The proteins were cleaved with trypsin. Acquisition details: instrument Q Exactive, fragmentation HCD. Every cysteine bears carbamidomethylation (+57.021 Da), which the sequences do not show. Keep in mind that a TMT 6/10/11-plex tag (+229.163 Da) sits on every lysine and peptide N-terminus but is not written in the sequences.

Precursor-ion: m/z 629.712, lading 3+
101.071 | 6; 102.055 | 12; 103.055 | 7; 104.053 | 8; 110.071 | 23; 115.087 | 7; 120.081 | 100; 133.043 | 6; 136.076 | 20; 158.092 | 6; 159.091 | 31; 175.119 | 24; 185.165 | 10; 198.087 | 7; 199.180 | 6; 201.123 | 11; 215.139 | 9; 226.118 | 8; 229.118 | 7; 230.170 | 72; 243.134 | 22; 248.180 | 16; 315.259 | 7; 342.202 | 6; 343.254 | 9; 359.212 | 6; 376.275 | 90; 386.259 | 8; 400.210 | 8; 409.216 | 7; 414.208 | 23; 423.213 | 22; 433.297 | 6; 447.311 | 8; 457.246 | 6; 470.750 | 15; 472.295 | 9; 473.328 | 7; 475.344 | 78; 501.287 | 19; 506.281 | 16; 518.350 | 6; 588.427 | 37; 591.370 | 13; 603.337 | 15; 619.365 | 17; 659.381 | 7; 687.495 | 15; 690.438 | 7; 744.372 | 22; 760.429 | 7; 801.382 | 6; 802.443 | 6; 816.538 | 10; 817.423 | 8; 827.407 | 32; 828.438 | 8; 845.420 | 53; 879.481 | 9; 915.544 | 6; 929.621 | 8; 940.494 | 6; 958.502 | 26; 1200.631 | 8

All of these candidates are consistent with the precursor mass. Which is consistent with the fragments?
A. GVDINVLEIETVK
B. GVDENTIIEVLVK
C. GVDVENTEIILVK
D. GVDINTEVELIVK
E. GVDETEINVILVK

GVDENTIIEVLVK, option B.

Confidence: 0.99
What each peak is:
102.06 E immonium
230.17 tag ion
342.20 internal-IEV
376.28 y1
386.26 b2
475.34 y2
501.29 b3
588.43 y3
687.50 y4
744.37 b5
816.54 y5
817.42 a6
827.41 b6-H2O
845.42 b6
929.62 y6
940.49 b7-H2O
958.50 b7
1200.63 b9